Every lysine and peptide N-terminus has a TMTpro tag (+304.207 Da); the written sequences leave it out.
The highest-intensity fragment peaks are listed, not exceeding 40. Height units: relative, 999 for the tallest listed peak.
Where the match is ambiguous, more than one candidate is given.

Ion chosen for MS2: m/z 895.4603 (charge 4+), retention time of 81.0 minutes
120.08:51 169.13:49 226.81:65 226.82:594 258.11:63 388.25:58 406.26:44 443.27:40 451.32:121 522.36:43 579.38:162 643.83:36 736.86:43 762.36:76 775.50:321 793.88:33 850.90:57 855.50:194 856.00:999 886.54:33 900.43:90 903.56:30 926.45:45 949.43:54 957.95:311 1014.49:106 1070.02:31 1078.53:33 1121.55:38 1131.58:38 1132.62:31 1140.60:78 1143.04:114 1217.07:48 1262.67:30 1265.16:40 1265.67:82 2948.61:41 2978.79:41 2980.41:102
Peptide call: M[Oxidation]NIINGGEHADNNVDIQEFMIQPVGAK (very strong)
Modified residues: oxidation on M1
Formula: C142[13C]14H250N38[15N]4O49S2
Precursor error: -0.9 ppm
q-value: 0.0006
Measured neutral mass: 3577.812 Da
Peptide ends: one end was not made by the enzyme
Order taken from the database: M1-H9, A10-D11, F19-I21, P23-V24
Identified fragments:
y1: 451.32
y2: 522.36
y3: 579.38
y5: 775.50
y5++: 388.25
y6: 903.56
b9++: 643.83
b11++: 736.86
b12++: 793.88
b13++: 850.90
b14++: 900.43
b15++: 957.95
b16++: 1014.49
b17++: 1078.53
b18++: 1143.04
y6-NH3: 886.54
b8-H2O: 1131.58
b15-NH3++: 949.43
imm F: 120.08

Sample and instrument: Digestion protease: trypsin. Note that the instrument was Orbitrap Fusion Lumos.